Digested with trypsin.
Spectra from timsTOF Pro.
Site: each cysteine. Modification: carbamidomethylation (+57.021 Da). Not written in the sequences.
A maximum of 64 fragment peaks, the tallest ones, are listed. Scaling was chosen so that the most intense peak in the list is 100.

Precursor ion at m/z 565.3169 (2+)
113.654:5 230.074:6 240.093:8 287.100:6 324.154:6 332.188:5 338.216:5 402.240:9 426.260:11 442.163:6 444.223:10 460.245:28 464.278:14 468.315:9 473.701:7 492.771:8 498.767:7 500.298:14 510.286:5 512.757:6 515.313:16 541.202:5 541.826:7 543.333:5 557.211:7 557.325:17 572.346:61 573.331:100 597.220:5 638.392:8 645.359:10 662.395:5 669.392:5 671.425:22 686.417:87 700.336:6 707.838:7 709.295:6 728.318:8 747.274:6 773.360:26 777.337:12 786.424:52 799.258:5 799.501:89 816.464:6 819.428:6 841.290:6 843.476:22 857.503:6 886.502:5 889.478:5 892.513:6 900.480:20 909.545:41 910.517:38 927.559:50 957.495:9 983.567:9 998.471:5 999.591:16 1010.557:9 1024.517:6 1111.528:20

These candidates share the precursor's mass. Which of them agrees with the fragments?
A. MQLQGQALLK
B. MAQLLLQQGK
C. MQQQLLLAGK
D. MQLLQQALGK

(B)
Matching the b and y ions to the spectrum gives 0 for A, 8 for B, 0 for C and 0 for D.

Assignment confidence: confident
Annotation: 573.33 (y5), 799.50 (y7), 686.42 (y6), 927.56 (y8), 910.52 (y8-NH3), 460.25 (y4), 464.28 (y8(2+)), 444.22 (b4), 468.32 (internal QLLL), 669.39 (y6-NH3), 332.19 (y3)